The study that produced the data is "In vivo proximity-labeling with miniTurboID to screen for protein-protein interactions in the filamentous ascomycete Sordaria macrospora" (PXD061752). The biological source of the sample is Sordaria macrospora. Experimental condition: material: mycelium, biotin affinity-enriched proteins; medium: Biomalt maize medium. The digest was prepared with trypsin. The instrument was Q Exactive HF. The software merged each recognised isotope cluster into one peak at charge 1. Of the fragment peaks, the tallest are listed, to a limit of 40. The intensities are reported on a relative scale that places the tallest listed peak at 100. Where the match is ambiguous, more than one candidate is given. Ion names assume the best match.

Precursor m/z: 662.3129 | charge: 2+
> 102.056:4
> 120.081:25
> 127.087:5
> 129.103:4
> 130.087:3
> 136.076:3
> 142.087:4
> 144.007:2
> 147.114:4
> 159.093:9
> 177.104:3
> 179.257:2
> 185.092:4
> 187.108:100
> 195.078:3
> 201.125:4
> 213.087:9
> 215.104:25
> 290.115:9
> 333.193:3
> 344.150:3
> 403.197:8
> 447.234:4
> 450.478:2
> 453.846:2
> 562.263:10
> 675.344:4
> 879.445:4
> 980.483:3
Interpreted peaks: {"147.114": "y1+ +K", "333.193": "y2+ +W", "447.234": "y3+ +N", "562.263": "y4+ +D", "675.344": "y5+ +I", "879.445": "y7+ +GF", "980.483": "y8+ +T", "215.104": "b2+ +DV", "344.150": "b3+ +E", "129.103": "y1-H2O+", "130.087": "y1-NH3+", "403.197": "y6-NH3++", "187.108": "a2+", "102.056": "imm(E)", "120.081": "imm(F)", "159.093": "imm(W)"}
Peptide candidates:
  DVETGFIDNWK: almost certain
Molecular formula: C60H86N14O20; Theoretical neutral mass: 1322.6143 Da; Bonds covered: 8 of 10; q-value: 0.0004; Species: Sordaria macrospora; Termini: one end was not made by the enzyme; Order not shown by the fragments: D1-V2, G5-F6